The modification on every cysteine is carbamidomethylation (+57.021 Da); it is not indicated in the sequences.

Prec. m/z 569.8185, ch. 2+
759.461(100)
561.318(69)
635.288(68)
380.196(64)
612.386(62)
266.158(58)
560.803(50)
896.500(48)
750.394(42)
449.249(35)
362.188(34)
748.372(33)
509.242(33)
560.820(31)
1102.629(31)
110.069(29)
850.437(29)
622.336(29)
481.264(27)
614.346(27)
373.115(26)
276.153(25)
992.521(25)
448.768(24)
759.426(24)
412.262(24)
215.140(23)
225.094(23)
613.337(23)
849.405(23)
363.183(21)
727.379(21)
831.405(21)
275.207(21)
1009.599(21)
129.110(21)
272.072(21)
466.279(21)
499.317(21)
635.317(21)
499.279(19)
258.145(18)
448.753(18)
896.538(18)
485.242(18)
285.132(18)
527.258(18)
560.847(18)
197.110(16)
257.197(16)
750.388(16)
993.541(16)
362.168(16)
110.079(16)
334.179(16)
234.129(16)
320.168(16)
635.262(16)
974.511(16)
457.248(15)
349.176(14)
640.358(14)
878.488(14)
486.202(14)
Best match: ELHFLSHKK
Assignment confidence: 99%
Next best: none in contention
Chemical formula: C53H83N15O13
Theoretical neutral mass: 1137.6295 Da
Mass error: -6.2 ppm
Intensity explained: 46%
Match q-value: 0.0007
Protein's organism: Helicobacter pylori
Stretches of unproven order: none
Peaks accounted for: 110.07 (immonium H), 215.14 (a2), 257.20 (y2-H2O), 266.16 (internal-HK), 275.21 (y2), 362.19 (b3-H2O), 380.20 (b3), 412.26 (y3), 448.75 (y7(2+)), 466.28 (internal-LSHK), 509.24 (b4-H2O), 527.26 (b4), 560.82 (prec-H2O(2+)), 561.32 (prec-NH3(2+)), 612.39 (y5), 622.34 (b5-H2O), 640.36 (b5), 727.38 (b6), 759.46 (y6), 878.49 (y7-H2O), 896.50 (y7), 974.51 (b8-H2O), 992.52 (b8), 1009.60 (y8)

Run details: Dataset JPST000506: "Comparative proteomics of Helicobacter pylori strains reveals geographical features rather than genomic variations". Experimental condition: organism: Helicobacter pylori. Digestion enzyme: trypsin.